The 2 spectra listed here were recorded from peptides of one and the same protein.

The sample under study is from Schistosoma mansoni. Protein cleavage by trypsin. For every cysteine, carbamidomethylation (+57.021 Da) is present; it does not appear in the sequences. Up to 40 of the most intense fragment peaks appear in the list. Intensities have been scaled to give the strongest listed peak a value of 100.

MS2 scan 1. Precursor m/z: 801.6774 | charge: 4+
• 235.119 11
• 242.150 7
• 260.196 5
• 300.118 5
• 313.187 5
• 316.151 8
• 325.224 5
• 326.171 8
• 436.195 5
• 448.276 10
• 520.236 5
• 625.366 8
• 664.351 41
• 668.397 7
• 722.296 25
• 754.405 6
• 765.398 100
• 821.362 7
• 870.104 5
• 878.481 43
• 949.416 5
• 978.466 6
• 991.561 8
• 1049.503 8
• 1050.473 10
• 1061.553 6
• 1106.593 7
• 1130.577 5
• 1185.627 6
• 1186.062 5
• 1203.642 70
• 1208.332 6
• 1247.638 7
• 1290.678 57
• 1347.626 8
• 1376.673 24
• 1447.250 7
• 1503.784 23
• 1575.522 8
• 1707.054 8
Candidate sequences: {"SDIQNSPHVAVVEPVKNVSPDLLTSESTIK": 0.99}
Ions assigned: [(765.398, "y7"), (1203.642, "y11"), (1290.678, "y12"), (878.481, "y8"), (664.351, "y6"), (1376.673, "b13"), (1503.784, "y14"), (235.119, "PH internal"), (448.276, "y4"), (625.366, "PVKNVS internal"), (316.151, "b3"), (326.171, "VEP internal"), (991.561, "y9"), (1049.503, "b10"), (1106.593, "y10"), (242.150, "IQ internal"), (1247.638, "b12"), (978.466, "b9"), (1185.627, "y11-H2O"), (325.224, "PVK internal"), (436.195, "NSPH internal"), (260.196, "y2"), (300.118, "SPD internal")]
Probable co-eluting peptide: LAQIEISQSSPSLTQVSDESER/3 at m/z 802.07, with b3 313.187, y4 520.236, b6 668.397, y6 722.296, y7 821.362, y8 949.416, y9 1050.473

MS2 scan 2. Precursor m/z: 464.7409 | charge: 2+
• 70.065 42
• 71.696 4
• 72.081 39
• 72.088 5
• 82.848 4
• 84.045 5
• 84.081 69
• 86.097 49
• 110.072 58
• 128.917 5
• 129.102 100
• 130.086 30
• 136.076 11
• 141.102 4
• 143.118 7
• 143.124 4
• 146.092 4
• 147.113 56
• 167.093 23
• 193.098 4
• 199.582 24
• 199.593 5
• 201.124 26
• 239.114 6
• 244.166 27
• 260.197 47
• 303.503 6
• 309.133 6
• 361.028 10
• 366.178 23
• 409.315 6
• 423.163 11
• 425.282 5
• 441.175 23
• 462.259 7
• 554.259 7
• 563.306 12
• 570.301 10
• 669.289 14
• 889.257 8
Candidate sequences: {"DIHTSDIK": 0.98}
Ions assigned: [(129.102, "y1-H2O"), (84.081, "Imm-K-NH3"), (110.072, "Imm-H"), (147.113, "y1"), (86.097, "Imm-L/I"), (260.197, "y2"), (130.086, "y1-NH3"), (201.124, "a2"), (441.175, "HTSD internal"), (366.178, "b3"), (669.289, "b6"), (563.306, "y5"), (554.259, "b5"), (462.259, "y4"), (239.114, "HT internal")]

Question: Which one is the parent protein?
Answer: Dymeclin (A0A3Q0KI24).

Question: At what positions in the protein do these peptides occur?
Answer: SDIQNSPHVAVVEPVKNVSPDLLTSESTIK (266-295), DIHTSDIK (483-490).

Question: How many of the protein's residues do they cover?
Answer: 38 of 787 residues (5%).